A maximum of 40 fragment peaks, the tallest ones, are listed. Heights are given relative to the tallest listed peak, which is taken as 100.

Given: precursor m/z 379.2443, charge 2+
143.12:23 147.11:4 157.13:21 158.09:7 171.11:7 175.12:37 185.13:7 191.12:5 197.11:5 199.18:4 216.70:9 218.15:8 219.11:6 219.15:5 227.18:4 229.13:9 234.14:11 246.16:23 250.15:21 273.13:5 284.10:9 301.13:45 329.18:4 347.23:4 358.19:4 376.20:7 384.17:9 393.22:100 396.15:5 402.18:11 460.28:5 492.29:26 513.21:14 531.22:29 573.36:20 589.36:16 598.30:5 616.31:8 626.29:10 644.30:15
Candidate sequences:
#1 ALLLEAK: 90%
Modified residues: none
Formula: C35H64N8O10
Monoisotopic mass: 756.4745 Da
Explained intensity: 12%
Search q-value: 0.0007
Protein: Probable ATP-dependent RNA helicase DDX41 (DDX41, F6QYF9)
Organism: Bos taurus
Precursor neutral mass: 756.474 Da
Order not shown by the fragments: A1-L2, L4-E5
Assignments: y1 at 147.11 | a2 at 157.13 | b2 at 185.13 | y2 at 218.15 | y3-H2O at 329.18 | y4 at 460.28 | y5 at 573.36
Further peaks fit a co-eluting peptide: YHTEIVFAR/3 at m/z 379.20, with y1 at 175.12 | y2 at 246.16 | b2 at 301.13 | y3 at 393.22 | b3 at 402.18 | y4 at 492.29 | b4 at 531.22 | b5 at 644.30

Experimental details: Organism(s): Bos taurus. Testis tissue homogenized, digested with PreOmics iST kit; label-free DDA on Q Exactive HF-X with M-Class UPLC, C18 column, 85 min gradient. Sample conditions: material: testes parenchyma. Digest: trypsin. Dissociation method: HCD.